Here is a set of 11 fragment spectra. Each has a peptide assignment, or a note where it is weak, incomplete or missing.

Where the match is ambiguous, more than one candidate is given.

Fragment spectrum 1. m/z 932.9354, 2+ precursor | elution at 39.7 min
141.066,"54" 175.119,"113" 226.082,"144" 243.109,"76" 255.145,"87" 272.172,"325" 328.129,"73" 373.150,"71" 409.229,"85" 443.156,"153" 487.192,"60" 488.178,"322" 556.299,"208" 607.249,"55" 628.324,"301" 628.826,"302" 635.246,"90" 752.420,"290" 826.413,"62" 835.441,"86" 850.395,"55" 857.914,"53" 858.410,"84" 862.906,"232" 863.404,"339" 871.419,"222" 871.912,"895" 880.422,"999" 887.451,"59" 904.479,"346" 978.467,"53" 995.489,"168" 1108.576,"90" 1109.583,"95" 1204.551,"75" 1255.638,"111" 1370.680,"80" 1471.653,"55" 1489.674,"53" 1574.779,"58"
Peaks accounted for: none made
Leading candidate: no peptide assigned

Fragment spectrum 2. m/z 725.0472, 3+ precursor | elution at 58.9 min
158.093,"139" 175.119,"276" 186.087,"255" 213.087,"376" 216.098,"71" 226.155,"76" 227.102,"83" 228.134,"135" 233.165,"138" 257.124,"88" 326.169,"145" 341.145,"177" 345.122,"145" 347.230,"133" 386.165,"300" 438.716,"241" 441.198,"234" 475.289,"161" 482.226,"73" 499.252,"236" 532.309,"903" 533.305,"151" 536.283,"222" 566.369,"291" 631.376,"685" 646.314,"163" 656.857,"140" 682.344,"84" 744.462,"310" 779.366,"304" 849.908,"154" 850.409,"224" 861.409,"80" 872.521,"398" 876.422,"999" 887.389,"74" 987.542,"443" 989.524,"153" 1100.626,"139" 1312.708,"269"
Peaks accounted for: none made
Leading candidate: not identified

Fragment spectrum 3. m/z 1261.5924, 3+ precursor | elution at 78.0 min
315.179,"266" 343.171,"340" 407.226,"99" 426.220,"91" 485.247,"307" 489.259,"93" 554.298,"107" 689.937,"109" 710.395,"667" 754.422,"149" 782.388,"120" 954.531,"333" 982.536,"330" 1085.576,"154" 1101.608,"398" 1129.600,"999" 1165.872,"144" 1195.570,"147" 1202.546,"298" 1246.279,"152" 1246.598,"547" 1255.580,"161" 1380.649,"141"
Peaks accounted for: none made
Leading candidate: no peptide assigned

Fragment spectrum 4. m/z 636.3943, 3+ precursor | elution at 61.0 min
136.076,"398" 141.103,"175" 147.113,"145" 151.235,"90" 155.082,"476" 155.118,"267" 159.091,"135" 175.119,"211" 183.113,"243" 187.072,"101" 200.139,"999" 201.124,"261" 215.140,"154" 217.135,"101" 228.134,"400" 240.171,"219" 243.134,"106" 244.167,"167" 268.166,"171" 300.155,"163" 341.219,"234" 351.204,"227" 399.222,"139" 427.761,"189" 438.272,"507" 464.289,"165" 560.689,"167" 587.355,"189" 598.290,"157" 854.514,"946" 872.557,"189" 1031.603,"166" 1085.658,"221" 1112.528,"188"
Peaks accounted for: none made
Leading candidate: unidentified

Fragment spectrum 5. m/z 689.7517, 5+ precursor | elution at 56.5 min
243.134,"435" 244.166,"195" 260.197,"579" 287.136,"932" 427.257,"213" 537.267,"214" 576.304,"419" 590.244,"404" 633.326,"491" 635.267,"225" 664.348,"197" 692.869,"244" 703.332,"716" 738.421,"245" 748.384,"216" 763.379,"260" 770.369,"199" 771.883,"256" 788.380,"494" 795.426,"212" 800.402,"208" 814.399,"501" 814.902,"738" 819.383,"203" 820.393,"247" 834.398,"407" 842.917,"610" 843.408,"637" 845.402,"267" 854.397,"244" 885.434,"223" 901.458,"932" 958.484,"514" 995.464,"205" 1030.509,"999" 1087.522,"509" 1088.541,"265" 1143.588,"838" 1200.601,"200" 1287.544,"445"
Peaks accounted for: none made
Leading candidate: none found

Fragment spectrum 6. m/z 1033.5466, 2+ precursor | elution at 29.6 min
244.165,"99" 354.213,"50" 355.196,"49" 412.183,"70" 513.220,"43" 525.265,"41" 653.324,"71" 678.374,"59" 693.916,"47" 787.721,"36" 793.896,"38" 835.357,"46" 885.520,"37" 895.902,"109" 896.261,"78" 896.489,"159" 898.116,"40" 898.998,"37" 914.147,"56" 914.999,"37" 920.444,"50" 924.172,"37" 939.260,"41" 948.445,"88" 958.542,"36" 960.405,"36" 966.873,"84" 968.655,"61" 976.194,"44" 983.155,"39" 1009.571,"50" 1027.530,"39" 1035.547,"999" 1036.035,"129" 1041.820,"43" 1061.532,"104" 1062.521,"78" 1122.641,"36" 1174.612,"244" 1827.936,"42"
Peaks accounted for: none made
Leading candidate: not identified

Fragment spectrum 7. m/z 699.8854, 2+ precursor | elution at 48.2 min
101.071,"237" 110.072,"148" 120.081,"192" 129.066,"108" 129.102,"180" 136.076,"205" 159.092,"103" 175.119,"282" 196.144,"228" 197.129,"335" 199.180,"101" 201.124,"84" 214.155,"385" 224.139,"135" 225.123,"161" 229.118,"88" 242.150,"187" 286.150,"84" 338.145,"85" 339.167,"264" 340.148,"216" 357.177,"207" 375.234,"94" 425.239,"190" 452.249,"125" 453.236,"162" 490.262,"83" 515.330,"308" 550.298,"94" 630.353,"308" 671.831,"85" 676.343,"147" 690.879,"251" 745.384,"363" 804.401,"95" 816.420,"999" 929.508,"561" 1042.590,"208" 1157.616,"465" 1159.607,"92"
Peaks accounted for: none made
Leading candidate: none found

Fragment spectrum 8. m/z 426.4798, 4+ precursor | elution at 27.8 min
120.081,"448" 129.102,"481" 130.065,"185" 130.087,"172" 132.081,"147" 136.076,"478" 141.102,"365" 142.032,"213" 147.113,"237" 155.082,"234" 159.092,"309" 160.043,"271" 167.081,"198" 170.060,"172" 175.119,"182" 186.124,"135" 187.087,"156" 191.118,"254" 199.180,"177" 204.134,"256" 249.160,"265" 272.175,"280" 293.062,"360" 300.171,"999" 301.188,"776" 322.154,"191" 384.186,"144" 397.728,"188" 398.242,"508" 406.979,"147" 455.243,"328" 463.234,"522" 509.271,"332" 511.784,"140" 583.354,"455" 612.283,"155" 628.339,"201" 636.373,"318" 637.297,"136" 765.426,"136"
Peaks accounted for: none made
Leading candidate: not identified

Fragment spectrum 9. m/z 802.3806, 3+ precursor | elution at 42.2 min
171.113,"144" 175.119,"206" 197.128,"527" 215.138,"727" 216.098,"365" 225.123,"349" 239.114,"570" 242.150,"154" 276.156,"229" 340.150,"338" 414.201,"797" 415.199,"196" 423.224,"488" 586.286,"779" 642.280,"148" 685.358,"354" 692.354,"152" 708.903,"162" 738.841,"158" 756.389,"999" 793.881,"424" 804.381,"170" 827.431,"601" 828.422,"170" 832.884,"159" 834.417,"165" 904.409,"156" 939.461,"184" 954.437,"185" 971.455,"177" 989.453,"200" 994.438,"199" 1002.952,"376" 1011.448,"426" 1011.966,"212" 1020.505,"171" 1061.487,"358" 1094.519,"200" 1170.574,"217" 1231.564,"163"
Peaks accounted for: none made
Leading candidate: none found

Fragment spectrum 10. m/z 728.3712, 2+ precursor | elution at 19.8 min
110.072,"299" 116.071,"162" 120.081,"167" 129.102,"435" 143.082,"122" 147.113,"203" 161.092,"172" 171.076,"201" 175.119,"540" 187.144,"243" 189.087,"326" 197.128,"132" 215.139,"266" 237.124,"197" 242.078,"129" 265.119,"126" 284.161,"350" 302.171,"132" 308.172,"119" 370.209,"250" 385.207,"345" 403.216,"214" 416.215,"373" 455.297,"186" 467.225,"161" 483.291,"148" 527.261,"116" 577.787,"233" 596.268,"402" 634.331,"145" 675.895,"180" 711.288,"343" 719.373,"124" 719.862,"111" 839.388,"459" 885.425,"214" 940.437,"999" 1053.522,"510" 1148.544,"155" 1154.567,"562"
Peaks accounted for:
m/z 110.072: imm. H
m/z 175.119: y1
m/z 187.144: a2
m/z 197.128: b2-H2O
m/z 215.139: b2
m/z 284.161: b3-H2O
m/z 302.171: b3
m/z 577.787: y9^2
m/z 719.862: precursor-NH3^2
m/z 1154.567: y9
Leading candidate: TLSEETRQHQAR 35%

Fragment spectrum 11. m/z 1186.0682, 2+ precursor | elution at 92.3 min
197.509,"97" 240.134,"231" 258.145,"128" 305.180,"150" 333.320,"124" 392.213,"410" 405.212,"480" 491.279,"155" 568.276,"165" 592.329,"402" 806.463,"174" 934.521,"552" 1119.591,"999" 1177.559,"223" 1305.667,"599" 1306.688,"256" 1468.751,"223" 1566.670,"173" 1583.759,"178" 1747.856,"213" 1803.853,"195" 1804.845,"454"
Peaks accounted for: none made
Leading candidate: no peptide assigned

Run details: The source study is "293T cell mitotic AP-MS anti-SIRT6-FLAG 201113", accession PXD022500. The sample material stems from Homo sapiens. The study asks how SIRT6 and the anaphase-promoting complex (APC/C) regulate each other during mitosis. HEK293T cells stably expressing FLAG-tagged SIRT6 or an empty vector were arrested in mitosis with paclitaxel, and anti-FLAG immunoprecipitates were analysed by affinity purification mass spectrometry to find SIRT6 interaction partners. Recorded for this sample: strain: HEK293T; material: cells; treatment: paclitaxel (mitotic arrest); time: mitosis; medium: DMEM with 10% fetal bovine serum; extract: anti-FLAG immunoprecipitation, in-gel digest. The proteins underwent trypsin digestion. Instrument: Q Exactive HF, HCD.